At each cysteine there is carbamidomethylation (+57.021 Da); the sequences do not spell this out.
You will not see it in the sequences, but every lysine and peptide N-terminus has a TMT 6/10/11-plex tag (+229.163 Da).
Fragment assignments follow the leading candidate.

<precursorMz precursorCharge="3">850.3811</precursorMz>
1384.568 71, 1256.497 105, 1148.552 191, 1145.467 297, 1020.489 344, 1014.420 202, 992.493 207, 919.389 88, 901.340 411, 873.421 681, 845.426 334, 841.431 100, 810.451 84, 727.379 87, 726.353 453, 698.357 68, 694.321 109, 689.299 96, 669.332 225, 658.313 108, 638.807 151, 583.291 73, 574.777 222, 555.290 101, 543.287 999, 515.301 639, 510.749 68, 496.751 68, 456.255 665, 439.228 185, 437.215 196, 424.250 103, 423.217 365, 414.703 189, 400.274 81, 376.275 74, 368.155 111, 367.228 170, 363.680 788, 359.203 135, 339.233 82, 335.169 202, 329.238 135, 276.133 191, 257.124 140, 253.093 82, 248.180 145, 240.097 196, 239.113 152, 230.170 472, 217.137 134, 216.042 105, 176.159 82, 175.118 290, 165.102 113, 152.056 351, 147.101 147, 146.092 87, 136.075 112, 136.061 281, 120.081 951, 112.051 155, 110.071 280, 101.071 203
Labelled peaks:
175.12	y1
359.20	y3
456.26	y4
543.29	y5
658.31	y6
901.34	y7
1014.42	y8
1145.47	y9
367.23	b1
424.25	b2
555.29	b3
669.33	b4
335.17	b4^2
726.35	b5
363.68	b5^2
873.42	b6
437.22	b6^2
1020.49	b7
510.75	b7^2
1148.55	b8
574.78	b8^2
638.81	b9^2
439.23	y4-17
1256.50	y10-17
1384.57	y11-17
694.32	b10-17^2
339.23	a1
698.36	a5
845.43	a6
992.49	a7
257.12	internal QQ
276.13	internal FQ
101.07	Imm-Q
110.07	Imm-H
120.08	Imm-F
136.08	Imm-Y
216.04	Imm-Y(ph)
230.17	cleaved tag
Best match: HGMNGFFQQQMIY(+79.97)DSPPSR (secure)
Mods: phosphorylation on Y13
Elemental formula: C106[13C]4H163N29[15N]O34PS2
Monoisotopic mass: 2548.1232 Da
Precursor error: -0.7 ppm
Backbone bonds with an ion: 17 of 18
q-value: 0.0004
Protein match: GRB2-associated-binding protein 1 (GAB1, Q13480)
Location: 230-248
Taxon: Homo sapiens
Precursor neutral mass: 2548.121 Da

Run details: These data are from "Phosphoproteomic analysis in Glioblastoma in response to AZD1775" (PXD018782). The sample material stems from Homo sapiens. Sample conditions: strain: patient-derived xenograft line GBM12; material: glioblastoma xenograft tumour tissue; health: glioblastoma; method: TMT5plex labelling. Digestion enzyme: trypsin. Fragment ions were generated by HCD.